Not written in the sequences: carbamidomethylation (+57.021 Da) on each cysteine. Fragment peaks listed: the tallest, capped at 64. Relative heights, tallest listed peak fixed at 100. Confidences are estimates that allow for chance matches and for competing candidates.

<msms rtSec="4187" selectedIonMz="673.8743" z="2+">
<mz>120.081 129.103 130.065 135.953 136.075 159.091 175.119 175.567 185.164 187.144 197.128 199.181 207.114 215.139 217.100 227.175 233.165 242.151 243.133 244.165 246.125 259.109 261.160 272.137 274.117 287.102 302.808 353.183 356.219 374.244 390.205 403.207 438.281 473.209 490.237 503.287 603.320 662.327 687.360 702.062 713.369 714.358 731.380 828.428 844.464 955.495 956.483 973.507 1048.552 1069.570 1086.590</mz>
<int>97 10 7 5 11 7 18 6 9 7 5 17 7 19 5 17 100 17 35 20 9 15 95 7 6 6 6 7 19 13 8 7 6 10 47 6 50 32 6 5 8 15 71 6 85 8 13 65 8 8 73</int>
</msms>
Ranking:
- FLLELQISNNR (0.99)
Elemental formula: C60H99N17O18; Backbone bonds with an ion: 8 of 10; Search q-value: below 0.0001; Protein's organism: Homo sapiens
Ion assignments:
imm F 120.081
y1+ 175.119
internal-LL-CO 199.181
internal-LE-CO 215.139
internal-LL 227.175
a2+ 233.165
internal-LQ 242.151
internal-LE 243.133
b2+ 261.160
y2-NH3+ 272.137
internal-LLE 356.219
b3+ 374.244
y3+ 403.207
y4-NH3+ 473.209
y4+ 490.237
b4+ 503.287
y5+ 603.320
y6-H2O+ 713.369
y6-NH3+ 714.358
y6+ 731.380
y7+ 844.464
y8-H2O+ 955.495
y8-NH3+ 956.483
y8+ 973.507
y9-NH3+ 1069.570
y9+ 1086.590

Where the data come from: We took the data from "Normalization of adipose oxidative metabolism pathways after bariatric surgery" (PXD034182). In terms of species, the sample is from Homo sapiens. Sample conditions: material: subcutaneous abdominal adipose tissue; clinical group: morbid obesity; time: baseline (at surgery). Proteins were subjected to digestion with trypsin. Run on Q Exactive HF, fragmented with HCD.